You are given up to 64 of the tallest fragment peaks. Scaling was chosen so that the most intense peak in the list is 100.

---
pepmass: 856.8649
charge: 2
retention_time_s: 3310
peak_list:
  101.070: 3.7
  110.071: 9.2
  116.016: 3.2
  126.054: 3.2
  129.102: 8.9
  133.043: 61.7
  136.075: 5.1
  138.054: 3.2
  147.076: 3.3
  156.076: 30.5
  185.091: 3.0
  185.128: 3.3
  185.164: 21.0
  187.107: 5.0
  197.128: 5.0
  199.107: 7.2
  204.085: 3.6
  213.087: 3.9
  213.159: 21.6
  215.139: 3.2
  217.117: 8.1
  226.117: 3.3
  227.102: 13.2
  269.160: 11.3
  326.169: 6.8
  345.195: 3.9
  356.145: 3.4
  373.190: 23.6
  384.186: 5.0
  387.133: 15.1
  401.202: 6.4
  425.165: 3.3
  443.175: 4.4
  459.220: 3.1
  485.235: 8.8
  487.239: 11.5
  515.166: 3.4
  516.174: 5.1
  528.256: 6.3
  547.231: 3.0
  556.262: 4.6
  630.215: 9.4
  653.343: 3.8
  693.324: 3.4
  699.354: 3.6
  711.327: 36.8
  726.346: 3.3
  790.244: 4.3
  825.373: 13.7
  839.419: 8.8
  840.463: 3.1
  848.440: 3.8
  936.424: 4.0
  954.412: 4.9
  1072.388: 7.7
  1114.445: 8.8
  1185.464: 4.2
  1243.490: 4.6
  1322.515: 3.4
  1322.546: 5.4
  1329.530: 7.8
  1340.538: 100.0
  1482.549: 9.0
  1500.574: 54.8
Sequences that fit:
#1 VLC(cam)PEC(cam)ENPETDLH [0.99]
Modified residues: carbamidomethylation on C3 and carbamidomethylation on C6; Molecular formula: C70H109N19O27S2; Mass error: -1.7 ppm; Matched intensity: 74%; Bond coverage: 11 of 13; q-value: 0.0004; Source protein: Eukaryotic translation initiation factor 5 (Eif5, P59325); Organism: Mus musculus
What each peak is: 110.071 [imm(H)]; 133.043 [imm(C(cam))]; 156.076 [y1+]; 185.164 [a2+]; 199.107 [internal-PE-CO]; 213.159 [b2+]; 227.102 [internal-PE]; 269.160 [y2+]; 345.195 [a3+]; 373.190 [b3+]; 384.186 [y3+]; 387.133 [internal-C(cam)PE]; 443.175 [internal-PETD]; 485.235 [y4+]; 516.174 [internal-PEC(cam)E]; 556.262 [internal-PETDL]; 630.215 [internal-PEC(cam)EN]; 693.324 [y6-H2O+]; 711.327 [y6+]; 825.373 [y7+]; 954.412 [y8+]; 1114.445 [y9+]; 1243.490 [y10+]; 1329.530 [b11+]; 1340.538 [y11+]; 1482.549 [y12-H2O+]; 1500.574 [y12+]

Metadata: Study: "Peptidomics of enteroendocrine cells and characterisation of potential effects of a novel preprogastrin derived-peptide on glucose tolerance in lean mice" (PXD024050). Species sampled: Mus musculus. Protease digestion: not performed. Instrument = Q Exactive.